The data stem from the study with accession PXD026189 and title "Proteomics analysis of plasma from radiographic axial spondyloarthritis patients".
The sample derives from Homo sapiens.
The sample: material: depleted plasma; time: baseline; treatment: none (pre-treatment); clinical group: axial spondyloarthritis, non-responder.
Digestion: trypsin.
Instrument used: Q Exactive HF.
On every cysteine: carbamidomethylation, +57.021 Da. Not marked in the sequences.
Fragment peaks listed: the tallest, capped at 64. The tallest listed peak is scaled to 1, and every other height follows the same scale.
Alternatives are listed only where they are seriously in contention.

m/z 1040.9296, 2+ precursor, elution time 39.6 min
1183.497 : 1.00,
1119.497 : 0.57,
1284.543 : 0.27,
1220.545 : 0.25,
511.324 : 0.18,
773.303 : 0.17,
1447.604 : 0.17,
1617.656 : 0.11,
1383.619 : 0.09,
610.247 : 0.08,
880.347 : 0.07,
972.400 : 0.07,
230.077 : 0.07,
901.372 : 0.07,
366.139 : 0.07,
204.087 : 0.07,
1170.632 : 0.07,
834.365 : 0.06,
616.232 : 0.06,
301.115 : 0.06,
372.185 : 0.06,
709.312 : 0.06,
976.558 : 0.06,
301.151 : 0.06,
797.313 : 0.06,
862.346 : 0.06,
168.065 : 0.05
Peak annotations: 610.25 [y4+], 773.30 [y5+ +Y], 901.37 [y6+ +Q], 972.40 [y7+ +A], 1183.50 [y9+ +PN], 1284.54 [y10+ +T], 1447.60 [y11+ +Y], 230.08 [b3+ +GGD], 797.31 [b8+], 709.31 [y5-CH4SO+], 1119.50 [y9-CH4SO+], 1220.55 [y10-CH4SO+], 834.37 [b9-CH4SO+], 880.35 [b9-H2O+]
Possible peptides:
#1 GGDVASM[+15.9949]YTPNAQYCQM[+15.9949]R	90%
PTMs: oxidation on M7 and oxidation on M17; Monoisotopic mass: 2079.8448 Da; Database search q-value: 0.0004; Protein's organism: Homo sapiens; Neutral mass: 2079.845 Da